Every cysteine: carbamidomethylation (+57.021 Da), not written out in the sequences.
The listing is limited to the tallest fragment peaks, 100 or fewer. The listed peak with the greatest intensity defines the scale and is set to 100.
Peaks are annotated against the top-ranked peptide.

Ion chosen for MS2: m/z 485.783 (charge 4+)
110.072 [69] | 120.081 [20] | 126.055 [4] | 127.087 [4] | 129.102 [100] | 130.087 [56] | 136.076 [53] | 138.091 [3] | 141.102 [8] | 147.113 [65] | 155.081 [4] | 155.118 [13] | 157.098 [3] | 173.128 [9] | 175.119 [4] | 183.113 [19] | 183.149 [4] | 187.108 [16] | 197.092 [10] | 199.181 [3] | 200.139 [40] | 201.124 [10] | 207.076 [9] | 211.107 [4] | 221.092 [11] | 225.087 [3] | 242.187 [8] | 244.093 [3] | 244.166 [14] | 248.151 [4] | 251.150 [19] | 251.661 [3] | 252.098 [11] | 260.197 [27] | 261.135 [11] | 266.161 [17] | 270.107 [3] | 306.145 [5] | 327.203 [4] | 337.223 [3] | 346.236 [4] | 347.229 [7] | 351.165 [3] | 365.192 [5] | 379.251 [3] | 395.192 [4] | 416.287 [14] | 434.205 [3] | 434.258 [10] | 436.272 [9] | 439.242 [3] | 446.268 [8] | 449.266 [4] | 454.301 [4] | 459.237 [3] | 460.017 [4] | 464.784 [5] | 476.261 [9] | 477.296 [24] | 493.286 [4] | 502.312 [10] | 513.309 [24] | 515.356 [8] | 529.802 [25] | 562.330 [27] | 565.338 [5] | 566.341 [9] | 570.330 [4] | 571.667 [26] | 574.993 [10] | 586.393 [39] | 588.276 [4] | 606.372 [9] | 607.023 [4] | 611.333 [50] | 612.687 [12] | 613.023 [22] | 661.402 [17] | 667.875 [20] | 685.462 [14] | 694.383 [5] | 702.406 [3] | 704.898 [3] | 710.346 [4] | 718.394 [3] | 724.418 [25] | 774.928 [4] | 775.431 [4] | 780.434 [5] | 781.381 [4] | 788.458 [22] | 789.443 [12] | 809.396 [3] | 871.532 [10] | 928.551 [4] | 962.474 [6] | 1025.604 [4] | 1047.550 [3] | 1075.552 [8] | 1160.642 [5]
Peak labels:
y1 +K 147.113
y2 +L 260.197
y3 +S 347.229
y4 +S 434.258
y8 788.458
y10(2+) +NR 529.802
y11(2+) +Y 611.333
y12(2+) +L 667.875
y13(2+) +L 724.418
y15(3+) +HK 571.667
b3 +NLH 365.192
b4 +K 493.286
b5 +L 606.372
y1-H2O 129.102
y1-NH3 130.087
y2-H2O 242.187
b2-NH3 211.107
b4-NH3 476.261
a2 200.139
internal-PG-CO 127.087
internal-PG 155.081
internal-TV-CO 173.128
internal-TV-H2O 183.113
internal-VS 187.108
internal-TV 201.124
internal-LH 251.150
internal-HK 266.161
immonium H 110.072
immonium Y 136.076
Rank 1: NLHKLLYNRPGTVSSLK (near certain, 99%)
Elemental formula: C87H146N26O24 | Explained intensity: 57% | Bond coverage: 11 of 16

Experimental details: The sample under study is from Homo sapiens. The sample: material: peripheral blood mononuclear cells; treatment: inflammatory stimulation plus dexamethasone; extract: nuclear proteins; method: Q Exactive LC-MS/MS. The proteins were cleaved with trypsin. Frag. method: HCD.